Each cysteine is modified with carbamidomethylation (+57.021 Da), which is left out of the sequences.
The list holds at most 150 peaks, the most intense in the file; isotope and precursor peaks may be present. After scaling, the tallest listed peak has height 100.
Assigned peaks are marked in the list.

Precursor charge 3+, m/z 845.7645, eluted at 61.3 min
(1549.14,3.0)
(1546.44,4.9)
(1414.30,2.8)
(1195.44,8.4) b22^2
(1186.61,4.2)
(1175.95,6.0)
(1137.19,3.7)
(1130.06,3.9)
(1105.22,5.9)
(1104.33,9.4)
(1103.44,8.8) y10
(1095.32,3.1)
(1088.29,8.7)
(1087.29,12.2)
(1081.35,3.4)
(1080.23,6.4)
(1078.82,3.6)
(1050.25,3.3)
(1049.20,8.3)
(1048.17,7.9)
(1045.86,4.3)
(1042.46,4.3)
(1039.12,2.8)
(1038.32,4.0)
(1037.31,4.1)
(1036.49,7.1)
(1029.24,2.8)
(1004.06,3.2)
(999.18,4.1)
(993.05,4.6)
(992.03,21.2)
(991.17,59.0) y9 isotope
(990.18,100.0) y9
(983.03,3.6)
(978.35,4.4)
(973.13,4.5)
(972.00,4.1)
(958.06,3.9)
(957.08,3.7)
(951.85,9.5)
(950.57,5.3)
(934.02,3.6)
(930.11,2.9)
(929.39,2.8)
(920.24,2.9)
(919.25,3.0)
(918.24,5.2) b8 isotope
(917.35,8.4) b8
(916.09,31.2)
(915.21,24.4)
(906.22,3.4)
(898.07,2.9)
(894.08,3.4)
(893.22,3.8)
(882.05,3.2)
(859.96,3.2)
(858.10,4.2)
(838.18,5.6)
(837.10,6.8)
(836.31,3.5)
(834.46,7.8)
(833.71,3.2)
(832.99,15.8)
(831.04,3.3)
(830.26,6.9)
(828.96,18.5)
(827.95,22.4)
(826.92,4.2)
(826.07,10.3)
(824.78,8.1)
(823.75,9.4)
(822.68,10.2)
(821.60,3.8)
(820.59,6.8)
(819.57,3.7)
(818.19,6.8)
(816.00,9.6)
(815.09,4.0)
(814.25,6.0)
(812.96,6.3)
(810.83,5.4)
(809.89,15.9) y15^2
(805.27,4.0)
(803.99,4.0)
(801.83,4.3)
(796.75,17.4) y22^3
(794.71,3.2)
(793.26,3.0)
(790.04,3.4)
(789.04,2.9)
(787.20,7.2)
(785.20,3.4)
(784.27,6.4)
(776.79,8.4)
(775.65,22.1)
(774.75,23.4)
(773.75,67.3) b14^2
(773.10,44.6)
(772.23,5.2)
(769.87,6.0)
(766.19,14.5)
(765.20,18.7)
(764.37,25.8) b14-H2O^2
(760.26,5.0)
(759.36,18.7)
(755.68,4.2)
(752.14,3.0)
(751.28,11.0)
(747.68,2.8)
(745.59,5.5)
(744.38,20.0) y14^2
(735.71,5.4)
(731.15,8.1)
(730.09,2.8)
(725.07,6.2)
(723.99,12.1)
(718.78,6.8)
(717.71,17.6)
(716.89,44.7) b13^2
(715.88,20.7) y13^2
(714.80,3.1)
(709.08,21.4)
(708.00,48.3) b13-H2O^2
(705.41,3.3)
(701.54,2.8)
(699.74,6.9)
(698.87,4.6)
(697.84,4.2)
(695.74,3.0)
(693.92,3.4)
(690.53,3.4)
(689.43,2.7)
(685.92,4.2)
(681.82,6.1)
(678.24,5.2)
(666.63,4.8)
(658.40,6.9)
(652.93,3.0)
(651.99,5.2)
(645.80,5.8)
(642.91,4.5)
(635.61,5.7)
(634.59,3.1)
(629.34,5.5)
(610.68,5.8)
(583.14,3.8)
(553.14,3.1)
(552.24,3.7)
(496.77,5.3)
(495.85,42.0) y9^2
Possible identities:
#1 FFLSHSVVMGPTEIPSQSTETIK (99%)
Chemical formula: C114H179N27O36S
Bonds covered: 7 of 22
Neutral mass: 2534.272 Da
Order taken from the database: F2-V8, P11-E13, P15-I22

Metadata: Enzyme: trypsin. Ion dissociation was performed by CID. Expect fragment mass errors of up to 0.5 m/z.